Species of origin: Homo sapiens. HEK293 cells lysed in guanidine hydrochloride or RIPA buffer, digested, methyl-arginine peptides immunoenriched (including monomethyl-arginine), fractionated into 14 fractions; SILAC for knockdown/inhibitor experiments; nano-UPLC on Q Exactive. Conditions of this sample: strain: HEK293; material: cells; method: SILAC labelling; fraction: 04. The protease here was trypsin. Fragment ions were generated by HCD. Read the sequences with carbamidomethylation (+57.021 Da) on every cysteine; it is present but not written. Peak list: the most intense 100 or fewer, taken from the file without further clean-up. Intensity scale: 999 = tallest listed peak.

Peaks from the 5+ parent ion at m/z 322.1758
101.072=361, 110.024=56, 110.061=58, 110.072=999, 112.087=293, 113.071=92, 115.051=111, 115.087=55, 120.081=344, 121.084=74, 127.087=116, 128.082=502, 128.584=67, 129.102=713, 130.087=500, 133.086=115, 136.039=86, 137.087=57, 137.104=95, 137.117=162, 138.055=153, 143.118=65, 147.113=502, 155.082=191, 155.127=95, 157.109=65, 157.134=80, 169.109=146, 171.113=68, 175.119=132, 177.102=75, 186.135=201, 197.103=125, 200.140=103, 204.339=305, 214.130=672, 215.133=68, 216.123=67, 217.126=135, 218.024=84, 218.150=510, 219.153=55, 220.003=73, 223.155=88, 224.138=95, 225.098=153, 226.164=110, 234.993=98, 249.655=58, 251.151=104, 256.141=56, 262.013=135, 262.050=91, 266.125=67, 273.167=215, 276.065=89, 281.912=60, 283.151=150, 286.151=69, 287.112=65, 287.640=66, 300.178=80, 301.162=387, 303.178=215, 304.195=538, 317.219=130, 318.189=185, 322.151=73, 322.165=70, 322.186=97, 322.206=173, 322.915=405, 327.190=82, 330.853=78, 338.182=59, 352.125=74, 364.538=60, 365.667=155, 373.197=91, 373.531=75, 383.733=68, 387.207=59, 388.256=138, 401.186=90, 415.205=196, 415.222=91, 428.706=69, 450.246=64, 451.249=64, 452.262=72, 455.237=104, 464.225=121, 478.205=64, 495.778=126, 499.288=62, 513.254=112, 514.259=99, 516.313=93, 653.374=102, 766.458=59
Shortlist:
* RGSNTTSHLHQAVAK (99%)
Modified residues: none
Molecular formula: C66H111N25O22
Organism: Homo sapiens
Ions assigned:
y1: 147.113
y2: 218.150
y3: 317.219
y4: 388.256
y5: 516.313
y6: 653.374
y6(2+): 327.190
y7: 766.458
y7(2+): 383.733
y8(2+): 452.262
y9(2+): 495.778
y9(3+): 330.853
y10(3+): 364.538
b2: 214.130
b3: 301.162
b4: 415.205
y1-H2O: 129.102
y1-NH3: 130.087
y2-H2O: 200.140
y5-NH3: 499.288
b2-NH3: 197.103
b3-H2O: 283.151
a2: 186.135
a3: 273.167
int. SHL: 338.182
int. LHQA: 450.246
imm. Q: 101.072
imm. H: 110.072
imm. R-NH3: 112.087
b2+i: 215.133
y2+i: 219.153